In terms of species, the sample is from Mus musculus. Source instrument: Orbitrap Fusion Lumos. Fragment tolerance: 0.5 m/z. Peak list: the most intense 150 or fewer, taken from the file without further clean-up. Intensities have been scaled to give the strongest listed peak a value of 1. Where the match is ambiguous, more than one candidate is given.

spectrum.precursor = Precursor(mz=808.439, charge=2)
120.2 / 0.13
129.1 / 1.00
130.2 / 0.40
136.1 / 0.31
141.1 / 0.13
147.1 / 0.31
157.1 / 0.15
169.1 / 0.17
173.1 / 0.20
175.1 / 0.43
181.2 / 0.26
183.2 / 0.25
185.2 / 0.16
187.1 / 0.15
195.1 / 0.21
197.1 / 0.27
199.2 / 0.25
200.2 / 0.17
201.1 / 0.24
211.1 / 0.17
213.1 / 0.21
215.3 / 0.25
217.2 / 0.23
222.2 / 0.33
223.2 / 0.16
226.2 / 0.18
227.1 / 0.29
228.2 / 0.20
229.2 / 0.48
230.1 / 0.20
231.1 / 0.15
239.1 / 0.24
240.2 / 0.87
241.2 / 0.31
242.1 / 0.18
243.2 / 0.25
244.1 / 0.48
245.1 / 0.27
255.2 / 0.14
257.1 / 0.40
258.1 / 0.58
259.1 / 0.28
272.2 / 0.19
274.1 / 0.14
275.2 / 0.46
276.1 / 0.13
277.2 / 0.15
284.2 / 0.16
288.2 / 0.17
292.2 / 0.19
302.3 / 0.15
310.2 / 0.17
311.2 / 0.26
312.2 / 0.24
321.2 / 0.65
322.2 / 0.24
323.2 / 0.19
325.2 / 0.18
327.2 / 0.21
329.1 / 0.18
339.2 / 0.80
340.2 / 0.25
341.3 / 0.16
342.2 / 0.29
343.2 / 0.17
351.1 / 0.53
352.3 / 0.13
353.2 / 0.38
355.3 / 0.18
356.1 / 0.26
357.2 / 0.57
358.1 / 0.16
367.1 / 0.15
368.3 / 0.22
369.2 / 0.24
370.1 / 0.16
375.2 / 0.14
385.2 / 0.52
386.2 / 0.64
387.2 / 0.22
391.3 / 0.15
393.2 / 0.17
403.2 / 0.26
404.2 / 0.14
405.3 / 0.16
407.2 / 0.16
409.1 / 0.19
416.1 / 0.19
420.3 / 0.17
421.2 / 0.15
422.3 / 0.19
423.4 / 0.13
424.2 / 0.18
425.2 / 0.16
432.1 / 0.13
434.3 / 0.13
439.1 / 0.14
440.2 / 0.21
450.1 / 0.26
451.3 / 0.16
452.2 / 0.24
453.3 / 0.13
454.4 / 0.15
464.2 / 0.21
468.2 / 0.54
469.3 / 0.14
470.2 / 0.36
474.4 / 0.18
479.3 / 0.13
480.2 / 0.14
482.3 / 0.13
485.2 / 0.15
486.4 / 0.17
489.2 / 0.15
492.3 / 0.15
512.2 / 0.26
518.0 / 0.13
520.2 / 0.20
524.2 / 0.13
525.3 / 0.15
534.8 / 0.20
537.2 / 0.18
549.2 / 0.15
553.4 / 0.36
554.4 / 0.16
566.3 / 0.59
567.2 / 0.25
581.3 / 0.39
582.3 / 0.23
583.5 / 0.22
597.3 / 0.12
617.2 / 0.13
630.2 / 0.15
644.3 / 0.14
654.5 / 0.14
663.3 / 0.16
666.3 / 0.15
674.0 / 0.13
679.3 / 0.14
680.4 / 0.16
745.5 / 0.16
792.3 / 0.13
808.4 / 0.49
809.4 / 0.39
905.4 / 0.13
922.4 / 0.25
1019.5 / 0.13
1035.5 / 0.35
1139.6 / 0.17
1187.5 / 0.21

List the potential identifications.
[-17.0265]-QKVEILNELYQQK (99%)

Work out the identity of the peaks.
147.1: y1
275.2: y2
403.2: y3
566.3: y4
679.3: y5
922.4: y7
1035.5: y8
240.2: b2
339.2: b3
468.2: b4
581.3: b5
129.1: y1-H2O
257.1: y2-H2O
385.2: y3-H2O
321.2: b3-H2O
450.1: b4-H2O
311.2: a3
553.4: a5
136.1: imm. Y
469.3: b4+i
567.2: y4+i